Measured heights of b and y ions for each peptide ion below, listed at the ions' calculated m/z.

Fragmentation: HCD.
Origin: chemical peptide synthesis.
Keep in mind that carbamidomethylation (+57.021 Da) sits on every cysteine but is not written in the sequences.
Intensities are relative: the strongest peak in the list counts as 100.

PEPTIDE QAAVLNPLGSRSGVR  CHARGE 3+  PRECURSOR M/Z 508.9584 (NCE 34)
175.119 | 12.0 [y1]
200.103 | 7.0 [b2]
271.140 | 5.0 [b3]
359.701 | 2.0 [y7^2]
416.243 | 1.0 [y8^2]
418.241 | 3.0 [y4]
464.770 | 46.0 [y9^2]
521.791 | 54.0 [y10^2]
578.333 | 100.0 [y11^2]
627.867 | 29.0 [y12^2]
663.386 | 75.0 [y13^2]
698.905 | 17.0 [y14^2]
718.395 | 2.0 [y7]
928.532 | 3.0 [y9]

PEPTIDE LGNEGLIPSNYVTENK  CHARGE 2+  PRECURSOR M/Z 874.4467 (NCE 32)
147.113 | 2.0 [y1]
171.113 | 2.0 [b2]
261.156 | 7.0 [y2]
285.156 | 8.0 [b3]
390.198 | 3.0 [y3]
414.198 | 9.0 [b4]
471.220 | 7.0 [b5]
491.246 | 18.0 [y4]
526.256 | 1.0 [y9^2]
584.304 | 8.0 [b6]
590.314 | 7.0 [y5]
697.388 | 3.0 [b7]
753.378 | 4.0 [y6]
867.421 | 4.0 [y7]
954.453 | 5.0 [y8]
1051.505 | 100.0 [y9]
1164.589 | 22.0 [y10]
1277.674 | 4.0 [y11]
1334.695 | 8.0 [y12]
1463.738 | 1.0 [y13]

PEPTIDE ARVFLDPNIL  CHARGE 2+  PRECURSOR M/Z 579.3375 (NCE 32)
132.102 | 6.0 [y1]
245.186 | 8.0 [y2]
351.700 | 2.0 [b6^2]
400.227 | 3.0 [b7^2]
456.282 | 2.0 [y4]
457.248 | 2.0 [b8^2]
474.282 | 4.0 [b4]
513.790 | 4.0 [b9^2]
587.366 | 11.0 [b5]
684.393 | 3.0 [y6]
702.393 | 86.0 [b6]
799.446 | 8.0 [b7]
913.489 | 100.0 [b8]
1026.573 | 4.0 [b9]

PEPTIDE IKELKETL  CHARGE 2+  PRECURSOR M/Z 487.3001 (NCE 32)
132.102 | 27.0 [y1]
233.150 | 21.0 [y2]
242.186 | 30.0 [b2]
371.229 | 35.0 [b3]
421.753 | 16.0 [b7^2]
430.758 | 100.0 [y7^2]
484.313 | 6.0 [b4]
490.287 | 35.0 [y4]
603.371 | 29.0 [y5]
612.408 | 2.0 [b5]
732.414 | 77.0 [y6]
741.451 | 6.0 [b6]
842.498 | 9.0 [b7]
860.509 | 48.0 [y7]

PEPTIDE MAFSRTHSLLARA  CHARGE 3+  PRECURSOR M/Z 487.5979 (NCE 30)
203.085 | 12.0 [b2]
317.193 | 3.0 [y3]
384.230 | 1.0 [y7^2]
416.200 | 5.0 [b7^2]
430.277 | 10.0 [y4]
459.716 | 5.0 [b8^2]
512.804 | 2.0 [y9^2]
516.258 | 1.0 [b9^2]
543.361 | 8.0 [y5]
556.320 | 19.0 [y10^2]
572.800 | 2.0 [b10^2]
629.854 | 100.0 [y11^2]
665.373 | 93.0 [y12^2]
694.334 | 3.0 [b6]
767.452 | 1.0 [y7]
831.393 | 2.0 [b7]
868.500 | 1.0 [y8]

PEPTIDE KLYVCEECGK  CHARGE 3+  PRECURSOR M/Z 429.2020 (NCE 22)
147.113 | 5.0 [y1]
204.134 | 12.0 [y2]
242.186 | 7.0 [b2]
247.107 | 2.0 [y4^2]
252.663 | 1.0 [b4^2]
311.629 | 1.0 [y5^2]
332.678 | 7.0 [b5^2]
364.165 | 31.0 [y3]
391.644 | 45.0 [y6^2]
405.250 | 45.0 [b3]
441.178 | 6.0 [y7^2]
493.208 | 59.0 [y4]
504.318 | 100.0 [b4]
522.710 | 3.0 [y8^2]
622.250 | 96.0 [y5]
664.349 | 19.0 [b5]
782.281 | 23.0 [y6]
793.391 | 8.0 [b6]
922.434 | 1.0 [b7]

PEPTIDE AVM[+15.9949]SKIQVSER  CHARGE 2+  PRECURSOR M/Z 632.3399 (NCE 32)
171.113 | 32.7 [b2]
175.119 | 18.2 [y1]
304.162 | 5.5 [y2]
318.148 | 27.3 [b3]
391.194 | 21.8 [y3]
405.180 | 5.5 [b4]
430.253 | 10.9 [y7^2]
473.769 | 12.7 [y8^2]
490.262 | 18.2 [y4]
533.275 | 5.5 [b5]
547.287 | 92.7 [y9^2]
596.821 | 18.2 [y10^2]
618.321 | 60.0 [y5]
646.359 | 9.1 [b6]
731.405 | 100.0 [y6]
774.418 | 1.8 [b7]
859.500 | 25.5 [y7]
946.532 | 74.6 [y8]
1093.567 | 16.4 [y9]

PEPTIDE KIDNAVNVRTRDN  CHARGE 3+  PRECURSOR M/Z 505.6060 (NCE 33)
133.061 | 2.0 [y1]
242.186 | 3.0 [b2]
357.213 | 3.0 [b3]
437.728 | 1.0 [y7^2]
487.262 | 3.0 [y8^2]
505.237 | 2.0 [y4]
522.781 | 11.0 [y9^2]
542.293 | 2.0 [b5]
579.802 | 31.0 [y10^2]
637.316 | 100.0 [y11^2]
693.858 | 70.0 [y12^2]